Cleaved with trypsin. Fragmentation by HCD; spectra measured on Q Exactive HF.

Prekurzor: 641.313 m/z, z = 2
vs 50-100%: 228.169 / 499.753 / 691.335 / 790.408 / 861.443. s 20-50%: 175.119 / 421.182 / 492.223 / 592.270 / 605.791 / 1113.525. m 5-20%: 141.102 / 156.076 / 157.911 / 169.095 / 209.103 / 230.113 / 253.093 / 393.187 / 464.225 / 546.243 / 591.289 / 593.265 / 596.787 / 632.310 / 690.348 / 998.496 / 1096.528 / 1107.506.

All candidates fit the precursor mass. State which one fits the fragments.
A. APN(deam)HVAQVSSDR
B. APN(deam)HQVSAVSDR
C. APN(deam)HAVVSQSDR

Answer: C
For the b and y ions, the match counts are 11 for A, 9 for B and 15 for C.

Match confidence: 0.99
Ions assigned:
m/z 861.443: y8
m/z 790.408: y7
m/z 499.753: y9^2
m/z 691.335: y6
m/z 592.270: y5
m/z 492.223: b5
m/z 605.791: y11^2
m/z 1113.525: y10
m/z 175.119: y1
m/z 421.182: b4
m/z 591.289: b6
m/z 141.102: a2
m/z 632.310: precursor-H2O^2
m/z 393.187: a4
m/z 998.496: y9
m/z 464.225: a5
m/z 253.093: N(deam)H internal
m/z 1107.506: b11
m/z 209.103: HA internal
m/z 596.787: y11-H2O^2
m/z 169.095: b2
m/z 690.348: b7